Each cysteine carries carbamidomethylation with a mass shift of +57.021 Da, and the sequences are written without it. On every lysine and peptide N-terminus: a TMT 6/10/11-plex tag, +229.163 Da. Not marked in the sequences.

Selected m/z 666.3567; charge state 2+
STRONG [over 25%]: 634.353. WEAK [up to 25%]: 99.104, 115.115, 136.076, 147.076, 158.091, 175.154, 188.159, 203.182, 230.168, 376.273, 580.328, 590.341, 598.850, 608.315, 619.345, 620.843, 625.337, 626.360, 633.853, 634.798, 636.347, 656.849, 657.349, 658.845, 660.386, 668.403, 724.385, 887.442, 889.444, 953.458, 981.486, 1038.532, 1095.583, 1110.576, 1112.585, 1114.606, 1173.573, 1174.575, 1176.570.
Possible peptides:
1. SGAYSGGM[Oxidation]K: 90%
PTMs: oxidation on M8
Molecular formula: C51[13C]8H96N12[15N]2O18S
Monoisotopic mass: 1330.6957 Da
Precursor error: +2.4 ppm
Intensity explained: 59%
Precursor neutral mass: 1330.699 Da
Order taken from the database: S1-A3, S5-G6, G7-M8
Fragment ions:
* 136.076 = imm Y
* 230.168 = tag ion
* 376.273 = y1
* 580.328 = y3
* 608.315 = b4
* 634.353 = precursor-CH4SO++
* 657.349 = precursor-H2O++
* 660.386 = y5-CH4SO
* 724.385 = y5
* 887.442 = y6

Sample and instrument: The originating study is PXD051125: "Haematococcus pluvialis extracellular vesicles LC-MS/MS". Recorded for this sample: organism: Haematococcus pluvialis; material: extracellular vesicles from culture medium; treatment: high light (350 µmol/m2/s) and sodium acetate (45 mM) stress; extract: exosome protein extraction kit, tryptic peptides; method: TMT labelling, HPLC fractionation, LC-MS/MS. The proteins had been digested by trypsin.